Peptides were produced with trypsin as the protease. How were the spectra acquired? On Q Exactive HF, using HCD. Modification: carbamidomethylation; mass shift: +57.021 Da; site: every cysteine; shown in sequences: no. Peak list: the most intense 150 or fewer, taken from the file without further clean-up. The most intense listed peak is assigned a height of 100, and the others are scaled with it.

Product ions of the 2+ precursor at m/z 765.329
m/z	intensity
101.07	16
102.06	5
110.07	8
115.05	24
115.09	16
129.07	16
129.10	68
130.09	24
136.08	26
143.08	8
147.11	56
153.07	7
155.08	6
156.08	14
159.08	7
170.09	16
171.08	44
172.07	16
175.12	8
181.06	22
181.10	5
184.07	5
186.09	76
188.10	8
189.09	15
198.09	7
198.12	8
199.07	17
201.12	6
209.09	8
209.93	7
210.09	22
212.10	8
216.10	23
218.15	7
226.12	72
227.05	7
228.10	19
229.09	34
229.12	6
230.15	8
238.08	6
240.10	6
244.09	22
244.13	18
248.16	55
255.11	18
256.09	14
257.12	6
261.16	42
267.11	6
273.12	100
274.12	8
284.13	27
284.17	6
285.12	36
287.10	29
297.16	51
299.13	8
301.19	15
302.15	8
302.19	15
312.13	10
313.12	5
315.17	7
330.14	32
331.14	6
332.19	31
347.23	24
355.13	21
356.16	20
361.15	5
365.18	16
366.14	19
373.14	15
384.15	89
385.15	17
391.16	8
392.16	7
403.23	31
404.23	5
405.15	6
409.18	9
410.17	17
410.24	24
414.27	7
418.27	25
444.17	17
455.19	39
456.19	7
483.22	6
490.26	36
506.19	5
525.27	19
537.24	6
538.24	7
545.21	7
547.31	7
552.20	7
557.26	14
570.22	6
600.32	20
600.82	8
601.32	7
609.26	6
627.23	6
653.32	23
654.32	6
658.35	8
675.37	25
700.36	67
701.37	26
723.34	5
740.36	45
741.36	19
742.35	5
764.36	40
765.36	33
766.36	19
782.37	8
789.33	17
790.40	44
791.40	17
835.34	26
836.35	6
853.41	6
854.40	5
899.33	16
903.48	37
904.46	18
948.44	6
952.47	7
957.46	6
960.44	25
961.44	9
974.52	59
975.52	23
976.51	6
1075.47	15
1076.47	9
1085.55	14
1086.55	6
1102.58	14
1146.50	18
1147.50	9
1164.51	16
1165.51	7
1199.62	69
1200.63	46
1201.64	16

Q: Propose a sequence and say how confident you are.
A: [-17.0265]-QSGQADGYSYSAANK
Probability correct: 0.99

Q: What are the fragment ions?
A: 101.07 -> imm(Q) | 129.10 -> y1-H2O | 130.09 -> y1-NH3 | 136.08 -> imm(Y) | 147.11 -> y1 | 171.08 -> a2 | 181.06 -> b2-H2O | 199.07 -> b2 | 228.10 -> a3 | 238.08 -> b3-H2O | 244.09 -> internal-ADG | 244.13 -> y2-NH3 | 255.11 -> internal-SGQ-H2O | 256.09 -> b3 | 257.12 -> internal-GQA | 261.16 -> y2 | 273.12 -> internal-SGQ | 274.12 -> internal-SGQ isotope | 315.17 -> y3-NH3 | 332.19 -> y3 | 356.16 -> a4 | 366.14 -> b4-H2O | 384.15 -> b4 | 385.15 -> b4 isotope | 403.23 -> y4 | 404.23 -> y4 isotope | 455.19 -> b5 | 456.19 -> b5 isotope | 490.26 -> y5 | 538.24 -> y10^2 | 552.20 -> b6-H2O | 570.22 -> b6 | 627.23 -> b7 | 653.32 -> y6 | 654.32 -> y6 isotope | 740.36 -> y7 | 741.36 -> y7 isotope | 960.44 -> y9 | 961.44 -> y9 isotope | 1075.47 -> y10 | 1076.47 -> y10 isotope | 1146.50 -> y11 | 1147.50 -> y11 isotope

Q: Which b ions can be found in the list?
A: b2, b3, b4, b5, b6 and b7.

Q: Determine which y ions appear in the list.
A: y1, y2, y3, y4, y5, y6, y7, y9, y10 and y11.

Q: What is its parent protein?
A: Cytochrome c domain-containing protein (PTTT1_LOCUS8145, A0A8J9SZX4), residues 39 to 53.